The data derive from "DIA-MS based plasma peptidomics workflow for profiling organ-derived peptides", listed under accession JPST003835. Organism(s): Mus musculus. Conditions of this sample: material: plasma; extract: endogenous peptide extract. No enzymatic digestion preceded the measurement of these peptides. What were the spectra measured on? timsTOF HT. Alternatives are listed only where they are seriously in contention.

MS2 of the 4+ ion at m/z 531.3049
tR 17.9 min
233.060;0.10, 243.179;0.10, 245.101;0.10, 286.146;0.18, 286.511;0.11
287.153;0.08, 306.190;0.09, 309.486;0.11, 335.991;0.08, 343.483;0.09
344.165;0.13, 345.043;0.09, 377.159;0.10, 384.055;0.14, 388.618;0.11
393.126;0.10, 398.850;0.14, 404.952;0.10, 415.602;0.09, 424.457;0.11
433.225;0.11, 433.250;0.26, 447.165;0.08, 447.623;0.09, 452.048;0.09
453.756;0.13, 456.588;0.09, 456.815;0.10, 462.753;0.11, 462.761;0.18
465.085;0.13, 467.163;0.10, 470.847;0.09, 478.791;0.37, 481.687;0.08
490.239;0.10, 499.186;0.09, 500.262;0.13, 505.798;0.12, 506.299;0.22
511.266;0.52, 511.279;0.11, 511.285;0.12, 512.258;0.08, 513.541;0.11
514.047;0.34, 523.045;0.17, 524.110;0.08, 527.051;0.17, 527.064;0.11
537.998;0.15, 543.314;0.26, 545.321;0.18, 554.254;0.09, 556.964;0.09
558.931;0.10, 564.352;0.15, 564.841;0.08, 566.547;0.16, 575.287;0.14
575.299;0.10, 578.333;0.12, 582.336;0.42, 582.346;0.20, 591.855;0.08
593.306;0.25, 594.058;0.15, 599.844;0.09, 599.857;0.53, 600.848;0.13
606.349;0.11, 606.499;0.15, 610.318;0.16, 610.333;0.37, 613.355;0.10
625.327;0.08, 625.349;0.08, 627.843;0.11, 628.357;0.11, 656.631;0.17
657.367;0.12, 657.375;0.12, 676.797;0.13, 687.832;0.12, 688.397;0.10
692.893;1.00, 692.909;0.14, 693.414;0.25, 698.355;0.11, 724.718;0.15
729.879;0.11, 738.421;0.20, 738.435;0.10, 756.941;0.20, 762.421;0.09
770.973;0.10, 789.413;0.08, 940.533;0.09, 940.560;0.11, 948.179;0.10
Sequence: REPQVKWLEQQVAKRRA
Confidence: fairly high, 90%
Formula: C93H156N32O25
Calculated monoisotopic mass: 2121.1919 Da
Precursor error: -0.7 ppm
Explained intensity: 32%
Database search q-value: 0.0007
From protein: Furin (Furin, P23188)
Neutral mass: 2121.190 Da
Fragment matches:
* 286.146 = b2
* 453.756 = b7-H2O++
* 462.753 = b7++
* 478.791 = y8++
* 511.266 = b4
* 527.051 = prec-NH3++++
* 543.314 = y9++
* 575.299 = b9-NH3++
* 582.336 = a5
* 593.306 = b5-NH3
* 599.857 = y10++
* 610.333 = b5
* 692.893 = y11++
* 738.421 = b6
* 756.941 = y12++